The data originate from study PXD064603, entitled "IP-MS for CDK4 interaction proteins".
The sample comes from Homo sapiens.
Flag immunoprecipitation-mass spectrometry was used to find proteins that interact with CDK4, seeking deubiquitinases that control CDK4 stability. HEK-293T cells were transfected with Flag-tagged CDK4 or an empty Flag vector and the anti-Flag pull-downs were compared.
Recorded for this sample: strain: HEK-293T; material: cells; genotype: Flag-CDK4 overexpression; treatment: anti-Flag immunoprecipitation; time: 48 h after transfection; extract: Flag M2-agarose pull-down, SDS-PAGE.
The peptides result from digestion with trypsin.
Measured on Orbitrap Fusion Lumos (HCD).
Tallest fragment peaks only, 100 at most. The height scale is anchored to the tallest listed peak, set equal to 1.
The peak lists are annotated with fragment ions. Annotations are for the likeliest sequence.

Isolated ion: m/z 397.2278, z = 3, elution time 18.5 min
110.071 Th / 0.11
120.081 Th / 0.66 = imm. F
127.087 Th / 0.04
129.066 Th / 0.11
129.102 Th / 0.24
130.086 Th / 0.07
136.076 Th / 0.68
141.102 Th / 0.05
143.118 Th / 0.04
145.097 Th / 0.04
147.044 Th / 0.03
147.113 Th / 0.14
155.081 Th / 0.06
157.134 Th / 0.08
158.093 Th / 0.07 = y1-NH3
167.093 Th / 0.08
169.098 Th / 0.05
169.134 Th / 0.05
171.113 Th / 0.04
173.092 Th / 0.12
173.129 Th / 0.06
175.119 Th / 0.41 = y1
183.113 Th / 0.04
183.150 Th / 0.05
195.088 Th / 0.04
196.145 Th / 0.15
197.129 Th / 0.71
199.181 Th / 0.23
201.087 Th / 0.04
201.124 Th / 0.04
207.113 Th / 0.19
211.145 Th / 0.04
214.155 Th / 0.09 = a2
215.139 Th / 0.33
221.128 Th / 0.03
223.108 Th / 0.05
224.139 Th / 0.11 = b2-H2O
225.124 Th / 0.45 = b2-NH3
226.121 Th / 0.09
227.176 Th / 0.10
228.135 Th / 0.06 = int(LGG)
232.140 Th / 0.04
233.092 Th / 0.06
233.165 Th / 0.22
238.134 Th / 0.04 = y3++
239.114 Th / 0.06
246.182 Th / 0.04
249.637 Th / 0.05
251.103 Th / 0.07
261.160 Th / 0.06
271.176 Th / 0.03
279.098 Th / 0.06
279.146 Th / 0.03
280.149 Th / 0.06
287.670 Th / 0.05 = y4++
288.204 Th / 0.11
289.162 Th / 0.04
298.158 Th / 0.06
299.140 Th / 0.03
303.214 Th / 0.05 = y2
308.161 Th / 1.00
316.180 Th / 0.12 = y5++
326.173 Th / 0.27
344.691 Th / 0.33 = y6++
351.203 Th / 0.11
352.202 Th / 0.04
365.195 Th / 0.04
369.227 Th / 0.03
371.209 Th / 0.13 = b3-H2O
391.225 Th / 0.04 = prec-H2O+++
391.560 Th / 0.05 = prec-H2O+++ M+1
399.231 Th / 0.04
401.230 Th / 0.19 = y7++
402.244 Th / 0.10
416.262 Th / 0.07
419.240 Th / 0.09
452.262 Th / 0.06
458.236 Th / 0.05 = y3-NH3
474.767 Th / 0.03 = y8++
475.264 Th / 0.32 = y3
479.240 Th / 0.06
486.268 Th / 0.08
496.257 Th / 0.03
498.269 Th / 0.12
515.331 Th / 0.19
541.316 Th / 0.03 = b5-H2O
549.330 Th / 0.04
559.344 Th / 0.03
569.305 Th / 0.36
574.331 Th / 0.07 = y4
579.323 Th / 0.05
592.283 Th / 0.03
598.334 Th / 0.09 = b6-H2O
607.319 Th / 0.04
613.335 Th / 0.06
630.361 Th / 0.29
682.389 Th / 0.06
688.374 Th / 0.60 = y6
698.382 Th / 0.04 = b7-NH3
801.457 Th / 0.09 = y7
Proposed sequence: QIFLGGVD[Carbamidomethyl]KR (0.90)
Formula: C53H88N16O15
Theoretical neutral mass: 1188.6615 Da
Error: +0.1 ppm
Share of listed intensity explained: 33%
Cleavages seen: 8 of 9
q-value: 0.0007
Observed mass: 1188.662 Da